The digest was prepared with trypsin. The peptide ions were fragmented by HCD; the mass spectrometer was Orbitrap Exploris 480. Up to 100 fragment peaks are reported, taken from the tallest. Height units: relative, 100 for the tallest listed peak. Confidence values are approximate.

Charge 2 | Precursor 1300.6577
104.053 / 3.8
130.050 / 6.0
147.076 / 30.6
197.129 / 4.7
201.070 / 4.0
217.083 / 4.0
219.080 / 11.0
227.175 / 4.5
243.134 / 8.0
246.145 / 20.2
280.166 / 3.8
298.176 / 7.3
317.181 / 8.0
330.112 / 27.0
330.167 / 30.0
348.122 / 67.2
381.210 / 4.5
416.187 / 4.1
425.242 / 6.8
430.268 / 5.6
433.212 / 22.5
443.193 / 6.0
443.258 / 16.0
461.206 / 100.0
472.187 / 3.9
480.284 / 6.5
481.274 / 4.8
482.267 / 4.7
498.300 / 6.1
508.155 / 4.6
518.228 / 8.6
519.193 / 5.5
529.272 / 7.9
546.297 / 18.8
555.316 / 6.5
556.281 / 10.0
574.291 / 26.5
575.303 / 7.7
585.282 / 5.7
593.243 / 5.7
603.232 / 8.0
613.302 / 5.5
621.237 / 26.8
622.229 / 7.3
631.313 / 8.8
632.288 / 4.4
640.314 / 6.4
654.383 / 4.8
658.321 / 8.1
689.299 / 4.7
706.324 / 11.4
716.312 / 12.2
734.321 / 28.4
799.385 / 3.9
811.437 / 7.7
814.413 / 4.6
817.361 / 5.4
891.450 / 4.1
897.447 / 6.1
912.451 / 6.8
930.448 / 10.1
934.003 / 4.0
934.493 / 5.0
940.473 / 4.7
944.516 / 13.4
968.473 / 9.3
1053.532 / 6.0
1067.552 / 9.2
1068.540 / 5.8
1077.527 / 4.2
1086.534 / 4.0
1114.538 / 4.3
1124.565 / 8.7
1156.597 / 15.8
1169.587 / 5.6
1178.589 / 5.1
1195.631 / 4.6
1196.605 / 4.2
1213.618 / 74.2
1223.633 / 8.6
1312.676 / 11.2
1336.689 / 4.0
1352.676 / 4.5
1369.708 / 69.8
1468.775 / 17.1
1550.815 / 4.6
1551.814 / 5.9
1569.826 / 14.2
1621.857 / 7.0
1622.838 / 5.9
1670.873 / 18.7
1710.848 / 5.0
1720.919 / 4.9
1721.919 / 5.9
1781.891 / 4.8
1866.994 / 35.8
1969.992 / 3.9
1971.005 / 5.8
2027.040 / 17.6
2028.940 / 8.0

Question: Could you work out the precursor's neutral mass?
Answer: The calculation (m/z − 1.00728) × 2 returns 2599.301 Da.

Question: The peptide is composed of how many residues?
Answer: 25 residues.

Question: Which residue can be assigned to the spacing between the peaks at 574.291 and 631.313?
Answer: The separation is 57.022, consistent with glycine (G) at residue mass 57.021.

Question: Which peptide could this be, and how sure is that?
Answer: MSELIGCPVTTVGVGPDREQTIAVQ - near certain

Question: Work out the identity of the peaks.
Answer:
ion	m/z
immonium M	104.053
y_1-NH3	130.050
y_1	147.076
int PV	197.129
b_2-H2O	201.070
int SE	217.083
b_2	219.080
int LI	227.175
int EL	243.134
y_2	246.145
int PVT-H2O	280.166
int PVT	298.176
y_3	317.181
b_3-H2O	330.112
int SEL	330.167
b_3	348.122
y_4	430.268
a_4	433.212
b_4-H2O	443.193
b_4	461.206
a_5	546.297
int PVTTVG	555.316
b_5-H2O	556.281
b_5	574.291
b_6-H2O	613.302
b_6	631.313
a_7	706.324
b_7-H2O	716.312
b_7	734.321
b_9	930.448
y_18^2+	934.003
y_8	944.516
y_10	1156.597
y_11	1213.618
y_12	1312.676
y_13-NH3	1352.676
y_13	1369.708
y_14	1468.775
y_15-H2O	1551.814
y_15	1569.826
y_16	1670.873
y_18	1866.994
y_19	1969.992
y_19 isotope	1971.005
y_20	2027.040

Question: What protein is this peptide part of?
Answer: Adenylosuccinate synthetase (purA, B2UPQ6), residues 399 to 423.